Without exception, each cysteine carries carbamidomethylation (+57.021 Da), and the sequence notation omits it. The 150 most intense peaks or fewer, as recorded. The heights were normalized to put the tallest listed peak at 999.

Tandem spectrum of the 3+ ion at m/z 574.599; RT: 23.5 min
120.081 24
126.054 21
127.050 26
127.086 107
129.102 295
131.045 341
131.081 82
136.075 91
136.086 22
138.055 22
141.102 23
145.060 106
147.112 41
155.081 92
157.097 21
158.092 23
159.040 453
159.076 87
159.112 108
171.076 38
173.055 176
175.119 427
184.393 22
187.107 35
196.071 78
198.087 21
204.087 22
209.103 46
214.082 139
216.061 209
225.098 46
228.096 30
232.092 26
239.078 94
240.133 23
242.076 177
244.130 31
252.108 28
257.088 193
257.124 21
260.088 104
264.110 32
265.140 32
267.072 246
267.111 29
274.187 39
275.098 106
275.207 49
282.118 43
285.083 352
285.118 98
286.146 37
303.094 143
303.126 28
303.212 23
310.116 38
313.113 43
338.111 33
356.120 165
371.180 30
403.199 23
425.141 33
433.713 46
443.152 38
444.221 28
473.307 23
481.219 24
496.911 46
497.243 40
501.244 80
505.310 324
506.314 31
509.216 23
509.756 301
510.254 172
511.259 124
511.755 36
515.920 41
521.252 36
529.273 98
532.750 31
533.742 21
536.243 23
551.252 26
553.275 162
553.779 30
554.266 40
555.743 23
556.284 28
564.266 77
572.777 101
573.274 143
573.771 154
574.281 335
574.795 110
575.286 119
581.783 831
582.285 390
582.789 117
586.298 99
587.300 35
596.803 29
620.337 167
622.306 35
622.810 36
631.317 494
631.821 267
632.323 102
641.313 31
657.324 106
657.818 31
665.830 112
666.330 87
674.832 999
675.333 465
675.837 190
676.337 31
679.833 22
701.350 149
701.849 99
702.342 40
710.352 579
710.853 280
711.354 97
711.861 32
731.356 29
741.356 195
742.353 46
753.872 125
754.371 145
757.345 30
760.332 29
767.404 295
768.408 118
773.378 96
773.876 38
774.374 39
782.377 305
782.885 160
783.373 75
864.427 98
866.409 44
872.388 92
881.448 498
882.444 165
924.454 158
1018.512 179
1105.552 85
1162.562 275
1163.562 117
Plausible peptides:
1. [Carbamyl]-DGSASVGSHNFDTTKR (prob. 99%)
Modifications: carbamylation on the N-terminus; Calculated mass: 1720.7765 Da; Matched intensity: 72%; Backbone bonds with an ion: 14 of 15; Protein: Collagen alpha-1(VI) chain (COL6A1, P12109); Residues: 835-850; Organism: Homo sapiens; Neutral mass: 1720.775 Da; Order not fixed by the main ion series: none
Assignments: imm. F (120.081); int GS-18 (127.050); int VG-28 (129.102); a1 (131.045); int SA-28 (131.081); int GS (145.060); int VG (157.097); y1-17 (158.092); b1 (159.040); int SA (159.076); int SV-28 (159.112); y1 (175.119); int SV (187.107); b2 (216.061); int SH (225.098); int SVG (244.130); int HN (252.108); int GSH-18 (264.110); a3 (275.098); int GSH (282.118); b3-18 (285.083); b3 (303.094); y2 (303.212); b4-18 (356.120); b5-18 (443.152); y8-17^2+ (501.244); y4 (505.310); y4 M+1 (506.314); y8^2+ (509.756); y8^2+ M+1 (510.254); y9^2+ (553.275); y9^2+ M+1 (553.779); y10-18^2+ (572.777); y10-18^2+ M+1 (573.274); y10-18^2+ M+2 (573.771); y10^2+ (581.783); y10^2+ M+1 (582.285); y10^2+ M+2 (582.789); y5 (620.337); y11-18^2+ (622.306); y11-17^2+ (622.810); y11^2+ (631.317); y11^2+ M+1 (631.821); y11^2+ M+2 (632.323); y12-18^2+ (665.830); y12-18^2+ M+1 (666.330); y12^2+ (674.832); y12^2+ M+1 (675.333); y12^2+ M+2 (675.837); y12^2+ M+3 (676.337); y13-18^2+ (701.350); y13-18^2+ M+1 (701.849); y13^2+ (710.352); y13^2+ M+1 (710.853); y13^2+ M+2 (711.354); y13^2+ M+3 (711.861); y14^2+ (753.872); y14^2+ M+1 (754.371); y6 (767.404); y6 M+1 (768.408); y15-18^2+ (773.378); y15-18^2+ M+1 (773.876); y15-18^2+ M+2 (774.374); y15^2+ (782.377); y15^2+ M+1 (782.885); y7-17 (864.427); y7 (881.448); y7 M+1 (882.444); y8 (1018.512); y10 (1162.562); y10 M+1 (1163.562)

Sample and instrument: The biological source of the sample is Homo sapiens. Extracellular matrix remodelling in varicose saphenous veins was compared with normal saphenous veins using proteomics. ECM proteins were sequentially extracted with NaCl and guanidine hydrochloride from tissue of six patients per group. Conditions of this sample: material: saphenous vein tissue; clinical group: normal saphenous vein; extract: 4 M guanidine hydrochloride extract. Fragmentation = HCD.